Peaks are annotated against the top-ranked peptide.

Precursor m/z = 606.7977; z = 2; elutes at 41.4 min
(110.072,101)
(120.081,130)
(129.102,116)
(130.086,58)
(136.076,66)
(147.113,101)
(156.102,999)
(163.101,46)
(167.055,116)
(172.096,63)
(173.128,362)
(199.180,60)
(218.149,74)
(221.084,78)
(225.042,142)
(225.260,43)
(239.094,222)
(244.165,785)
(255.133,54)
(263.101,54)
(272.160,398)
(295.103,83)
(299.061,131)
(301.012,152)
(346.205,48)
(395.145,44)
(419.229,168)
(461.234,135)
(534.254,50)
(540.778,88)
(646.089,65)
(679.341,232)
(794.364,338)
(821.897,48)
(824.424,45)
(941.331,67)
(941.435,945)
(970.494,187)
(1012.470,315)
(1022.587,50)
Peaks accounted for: 147.113 (y1 +K) | 218.149 (y2 +A) | 346.205 (y3 +Q) | 461.234 (y4 +D) | 679.341 (y6 +AF) | 794.364 (y7 +D) | 941.435 (y8 +F) | 1012.470 (y9 +A) | 272.160 (b2 +K(lac)A) | 419.229 (b3 +F) | 534.254 (b4 +D) | 129.102 (y1-H2O) | 130.086 (y1-NH3) | 255.133 (b2-NH3) | 173.128 (a1) | 244.165 (a2) | 263.101 (internal FD) | 120.081 (imm F)
Hits: {"K(lac)AFDAFDQAK": "90%"}
Precursor mass error: -1.2 ppm
Intensity explained: 60%
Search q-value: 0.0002
Observed mass: 1211.581 Da
Residues whose order the peaks leave open: A5-F6

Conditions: The sample analysed here came from Frankliniella sp. BIOUG14947-G11. Experimental condition: material: whole insect; extract: anti-lactyllysine immunoaffinity enrichment. Digest: trypsin. Spectra were acquired by HCD fragmentation; the instrument was Q Exactive HF.